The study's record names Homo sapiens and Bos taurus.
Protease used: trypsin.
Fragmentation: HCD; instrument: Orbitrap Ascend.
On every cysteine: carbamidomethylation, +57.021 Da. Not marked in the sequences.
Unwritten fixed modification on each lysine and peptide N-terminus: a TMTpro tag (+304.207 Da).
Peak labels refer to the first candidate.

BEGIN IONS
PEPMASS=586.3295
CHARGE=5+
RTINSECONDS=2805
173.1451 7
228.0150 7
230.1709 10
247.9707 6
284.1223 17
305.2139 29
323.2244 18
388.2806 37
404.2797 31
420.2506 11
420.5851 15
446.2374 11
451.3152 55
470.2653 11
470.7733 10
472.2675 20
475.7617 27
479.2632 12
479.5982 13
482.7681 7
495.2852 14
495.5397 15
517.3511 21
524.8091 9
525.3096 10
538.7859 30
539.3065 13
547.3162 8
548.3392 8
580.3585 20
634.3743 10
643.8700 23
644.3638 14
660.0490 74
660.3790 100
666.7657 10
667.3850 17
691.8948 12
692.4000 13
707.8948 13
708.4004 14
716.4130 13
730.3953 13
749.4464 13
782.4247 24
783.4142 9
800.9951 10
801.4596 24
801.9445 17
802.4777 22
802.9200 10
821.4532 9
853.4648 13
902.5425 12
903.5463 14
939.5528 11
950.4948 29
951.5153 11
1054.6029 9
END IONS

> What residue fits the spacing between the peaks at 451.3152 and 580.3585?
It works out to 129.0433, which fits glutamate (E) (residue mass 129.0426).

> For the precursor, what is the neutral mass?
Subtract 1.00728 from the m/z and multiply the result by 5: 2926.611 Da.

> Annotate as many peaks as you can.
451.3152 y1 +K | 580.3585 y2 +E | 667.3850 y3 +S | 782.4247 y4 +D | 853.4648 y5 +A | 950.4948 y6 +P | 475.7617 y6++ | 821.4532 y9++ +QMK | 404.2797 b1 +V | 802.4777 b5 | 939.5528 b6 +H | 470.2653 b6++ | 643.8700 b9++ +HPI | 707.8948 b10++ +Q | 472.2675 b10+++ | 660.0490 b12+++ +MK | 692.4000 b13+++ +P | 284.1223 PAD internal | 902.5425 PIQMK internal | 305.2139 tag ion | 660.3790 b12+++ iso1 | 708.4004 b10++ iso1

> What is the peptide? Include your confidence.
VLPGMHHPIQMKPADSEK (confidence 99%)